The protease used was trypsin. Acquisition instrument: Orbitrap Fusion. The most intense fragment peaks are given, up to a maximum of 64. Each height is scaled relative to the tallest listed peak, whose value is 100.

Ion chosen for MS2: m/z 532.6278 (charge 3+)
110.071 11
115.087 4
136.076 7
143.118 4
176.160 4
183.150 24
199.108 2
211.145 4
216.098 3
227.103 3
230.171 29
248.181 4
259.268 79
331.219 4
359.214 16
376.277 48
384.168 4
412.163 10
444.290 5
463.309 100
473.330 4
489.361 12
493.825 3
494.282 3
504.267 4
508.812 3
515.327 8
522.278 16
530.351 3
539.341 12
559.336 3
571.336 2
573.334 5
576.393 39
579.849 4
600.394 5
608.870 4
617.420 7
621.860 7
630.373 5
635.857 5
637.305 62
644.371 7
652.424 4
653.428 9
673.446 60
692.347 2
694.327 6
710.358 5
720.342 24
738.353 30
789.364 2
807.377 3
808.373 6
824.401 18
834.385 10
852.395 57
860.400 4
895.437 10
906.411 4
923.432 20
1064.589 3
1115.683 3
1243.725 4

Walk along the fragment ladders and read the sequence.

A precursor at m/z 532.6278 with charge 3+ means a neutral mass of 1594.862 Da.

y ladder, read from the C-terminal end, beginning with water plus a proton (19.018):
y1 376.277: +357.259 = K(+229.16)
y2 463.309: +87.032 = S
y3 576.393: +113.084 = L/I
y4 673.446: +97.053 = P
Intact peptide (MH+) less the final y ion: 922.42 = a gap, left open

In the b series, reading runs from the N-terminus and begins at a proton (1.007):
b1 359.214: +358.207 = E with the terminal +229.16
b2 522.278: +163.064 = Y
b3 637.305: +115.027 = D
b4 738.353: +101.048 = T
b5 852.395: +114.042 = N
b6 923.432: +71.037 = A

The peptide that matches is [+229.1629]-EYDTNAPISK[+229.1629], with a calculated mass of 1594.861 Da. Telling L from I takes more than these masses.

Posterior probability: 0.99
Fragment assignments:
  136.076 imm Y
  183.150 int. PI-28
  211.145 int. PI
  216.098 int. TN
  230.171 intact tag
  331.219 a1
  359.214 b1
  376.277 y1
  463.309 y2
  494.282 a2
  504.267 b2-18
  522.278 b2
  576.393 y3
  637.305 b3
  673.446 y4
  710.358 a4
  720.342 b4-18
  738.353 b4
  824.401 a5
  834.385 b5-18
  852.395 b5
  895.437 a6
  906.411 b6-17
  923.432 b6